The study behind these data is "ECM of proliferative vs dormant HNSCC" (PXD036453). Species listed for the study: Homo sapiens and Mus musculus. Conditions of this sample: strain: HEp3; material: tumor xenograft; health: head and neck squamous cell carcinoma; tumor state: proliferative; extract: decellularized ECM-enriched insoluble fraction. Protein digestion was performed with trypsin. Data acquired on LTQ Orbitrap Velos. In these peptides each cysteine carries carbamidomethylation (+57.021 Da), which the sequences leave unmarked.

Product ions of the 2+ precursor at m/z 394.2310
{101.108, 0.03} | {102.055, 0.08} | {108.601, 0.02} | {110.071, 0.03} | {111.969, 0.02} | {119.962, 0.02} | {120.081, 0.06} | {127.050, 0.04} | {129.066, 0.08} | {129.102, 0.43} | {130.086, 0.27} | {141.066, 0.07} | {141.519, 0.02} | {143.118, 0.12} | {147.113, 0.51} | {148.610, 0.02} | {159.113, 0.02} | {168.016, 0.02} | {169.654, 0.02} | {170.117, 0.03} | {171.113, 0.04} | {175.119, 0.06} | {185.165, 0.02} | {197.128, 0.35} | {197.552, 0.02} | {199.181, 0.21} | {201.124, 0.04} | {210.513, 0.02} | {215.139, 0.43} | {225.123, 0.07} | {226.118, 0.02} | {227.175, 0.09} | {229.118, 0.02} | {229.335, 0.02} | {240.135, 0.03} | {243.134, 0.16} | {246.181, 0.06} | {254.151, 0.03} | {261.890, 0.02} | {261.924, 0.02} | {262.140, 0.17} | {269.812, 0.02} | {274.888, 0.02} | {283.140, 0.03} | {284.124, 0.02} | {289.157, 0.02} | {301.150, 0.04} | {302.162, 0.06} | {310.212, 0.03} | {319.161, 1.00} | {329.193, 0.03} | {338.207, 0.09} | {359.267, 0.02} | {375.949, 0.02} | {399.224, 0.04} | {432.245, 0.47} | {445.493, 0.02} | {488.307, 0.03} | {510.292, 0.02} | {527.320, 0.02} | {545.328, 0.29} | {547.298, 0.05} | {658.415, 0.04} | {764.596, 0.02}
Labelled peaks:
| m/z | ion |
|---|---|
| 101.108 | immonium K |
| 102.055 | a1 |
| 129.102 | y1-H2O |
| 130.086 | y1-NH3 |
| 143.118 | internal IG-CO |
| 147.113 | y1 |
| 171.113 | internal IG |
| 199.181 | internal LL-CO |
| 215.139 | a2 |
| 225.123 | b2-H2O |
| 227.175 | internal LL |
| 243.134 | b2 |
| 262.140 | y2 |
| 301.150 | y3-H2O |
| 319.161 | y3 |
| 338.207 | b3-H2O |
| 399.224 | internal LIGD |
| 432.245 | y4 |
| 527.320 | y5-H2O |
| 545.328 | y5 |
| 658.415 | y6 |
Ranked matches:
1) ELLIGDK 99%
Modified residues: none
Formula: C35H62N8O12
Calculated mass: 786.4487 Da
Mass error: -1.6 ppm
Source protein: Periostin (Postn, Q62009)
Measured neutral mass: 786.447 Da